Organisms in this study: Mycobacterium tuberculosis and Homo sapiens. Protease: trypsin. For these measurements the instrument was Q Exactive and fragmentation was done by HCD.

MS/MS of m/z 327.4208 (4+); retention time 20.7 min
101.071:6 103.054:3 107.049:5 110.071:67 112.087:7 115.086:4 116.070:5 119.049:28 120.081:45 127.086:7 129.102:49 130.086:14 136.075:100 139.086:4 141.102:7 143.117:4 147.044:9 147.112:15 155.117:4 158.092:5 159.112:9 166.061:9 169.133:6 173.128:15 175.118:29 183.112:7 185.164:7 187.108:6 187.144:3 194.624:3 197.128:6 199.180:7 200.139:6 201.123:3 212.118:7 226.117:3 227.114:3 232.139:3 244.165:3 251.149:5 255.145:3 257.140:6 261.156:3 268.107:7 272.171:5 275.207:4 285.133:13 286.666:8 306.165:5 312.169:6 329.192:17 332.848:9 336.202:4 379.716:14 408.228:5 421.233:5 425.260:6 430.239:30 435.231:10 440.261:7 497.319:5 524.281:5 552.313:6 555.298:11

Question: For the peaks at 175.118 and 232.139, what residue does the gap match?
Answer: Between the peaks lies a gap of 57.021, matching glycine (G), for which the residue mass is 57.021.

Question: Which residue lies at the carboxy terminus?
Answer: Arginine, i.e. R.

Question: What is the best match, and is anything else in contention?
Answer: YFHTSVSRPGR
P(correct): 99%
Not ruled out: none

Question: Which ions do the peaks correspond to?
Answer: 110.07 H immonium; 112.09 R-NH3 immonium; 120.08 F immonium; 136.08 Y immonium; 158.09 y1-NH3; 159.11 int(SV-CO); 175.12 y1; 187.11 int(SV); 232.14 y2; 257.14 int(FH-CO); 285.13 int(FH); 286.67 y5++; 312.17 y3-NH3; 329.19 y3; 332.85 y9+++; 336.20 y6++; 379.72 y7++; 421.23 y8-H2O++; 430.24 y8++; 440.26 int(VSRP); 555.30 y5-NH3

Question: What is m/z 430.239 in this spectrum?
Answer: m/z 430.239 is identified as y8++, representing the last 8 residues (TSVSRPGR), charge 2+.